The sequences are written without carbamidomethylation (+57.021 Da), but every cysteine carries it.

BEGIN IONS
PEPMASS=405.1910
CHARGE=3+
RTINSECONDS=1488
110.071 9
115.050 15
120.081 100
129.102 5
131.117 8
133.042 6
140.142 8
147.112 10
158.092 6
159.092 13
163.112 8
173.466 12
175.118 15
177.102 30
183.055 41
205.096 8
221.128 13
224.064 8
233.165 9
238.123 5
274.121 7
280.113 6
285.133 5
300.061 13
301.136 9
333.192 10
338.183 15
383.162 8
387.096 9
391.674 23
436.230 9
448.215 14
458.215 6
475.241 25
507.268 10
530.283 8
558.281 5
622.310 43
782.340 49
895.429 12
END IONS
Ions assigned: imm. H = 110.071 | b2 = 115.050 | imm. F = 120.081 | imm. C(cam) = 133.042 | y1-NH3 = 158.092 | y1 = 175.118 | internal-GF-CO = 177.102 | internal-GF = 205.096 | y3(2+) = 238.123 | internal-LC = 274.121 | internal-FH = 285.133 | y2 = 338.183 | y5-NH3(2+) = 383.162 | y5(2+) = 391.674 | y6(2+) = 448.215 | y3-NH3 = 458.215 | y3 = 475.241 | y4 = 622.310 | y5 = 782.340 | y6 = 895.429
Possible identities:
#1 GGGFLCFHYR (99%)
Intensity explained: 65%; Bond coverage: 7 of 9; Organism: Mus musculus; Measured neutral mass: 1212.551 Da; Residues the ladder does not order: G3-F4

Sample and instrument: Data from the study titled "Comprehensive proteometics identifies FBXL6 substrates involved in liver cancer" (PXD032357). The biological material was derived from Mus musculus. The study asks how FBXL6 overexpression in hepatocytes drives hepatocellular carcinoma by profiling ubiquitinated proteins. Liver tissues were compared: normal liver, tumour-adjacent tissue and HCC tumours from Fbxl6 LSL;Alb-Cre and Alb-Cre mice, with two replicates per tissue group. Sample details: material: liver tissue; health: normal tissue. Protein cleavage by trypsin. These are HCD spectra acquired on Orbitrap Fusion.